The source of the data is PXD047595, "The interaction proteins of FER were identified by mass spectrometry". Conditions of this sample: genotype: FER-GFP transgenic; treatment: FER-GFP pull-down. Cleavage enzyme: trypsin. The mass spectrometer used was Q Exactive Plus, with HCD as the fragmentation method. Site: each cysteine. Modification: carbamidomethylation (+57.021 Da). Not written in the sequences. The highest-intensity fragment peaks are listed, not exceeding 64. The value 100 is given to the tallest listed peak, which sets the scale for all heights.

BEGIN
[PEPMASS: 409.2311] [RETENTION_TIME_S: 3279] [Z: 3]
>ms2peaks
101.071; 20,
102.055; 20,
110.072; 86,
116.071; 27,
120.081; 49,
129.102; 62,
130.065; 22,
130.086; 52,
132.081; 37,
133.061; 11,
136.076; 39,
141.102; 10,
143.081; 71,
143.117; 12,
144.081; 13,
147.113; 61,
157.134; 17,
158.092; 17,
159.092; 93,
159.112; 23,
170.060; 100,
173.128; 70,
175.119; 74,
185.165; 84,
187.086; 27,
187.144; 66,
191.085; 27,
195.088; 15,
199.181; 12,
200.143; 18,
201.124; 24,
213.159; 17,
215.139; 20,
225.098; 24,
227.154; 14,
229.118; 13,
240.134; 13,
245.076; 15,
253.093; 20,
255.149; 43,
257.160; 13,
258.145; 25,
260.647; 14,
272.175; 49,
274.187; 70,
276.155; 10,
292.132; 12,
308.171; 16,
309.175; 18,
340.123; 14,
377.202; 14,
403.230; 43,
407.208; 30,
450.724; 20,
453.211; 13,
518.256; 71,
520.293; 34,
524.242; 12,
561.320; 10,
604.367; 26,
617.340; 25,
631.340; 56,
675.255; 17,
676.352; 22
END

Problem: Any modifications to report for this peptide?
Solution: No, there is none to report.

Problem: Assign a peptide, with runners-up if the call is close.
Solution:
#1 LVLSHDLATEK - 99%

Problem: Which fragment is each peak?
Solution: 102.055 (immonium E), 110.072 (immonium H), 129.102 (y1-H2O), 130.086 (y1-NH3), 147.113 (y1), 185.165 (a2), 213.159 (b2), 258.145 (y2-H2O), 276.155 (y2), 340.123 (internal SHD), 377.202 (y3), 403.230 (precursor-H2O³⁺), 407.208 (y7²⁺), 450.724 (y8²⁺), 453.211 (internal LSHD), 561.320 (y5), 676.352 (y6)

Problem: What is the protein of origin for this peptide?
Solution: Pyruvate dehydrogenase E1 component subunit alpha-1, mitochondrial (E1 ALPHA, P52901), residues 322 to 332 (not unique: other genes encoding it, 2).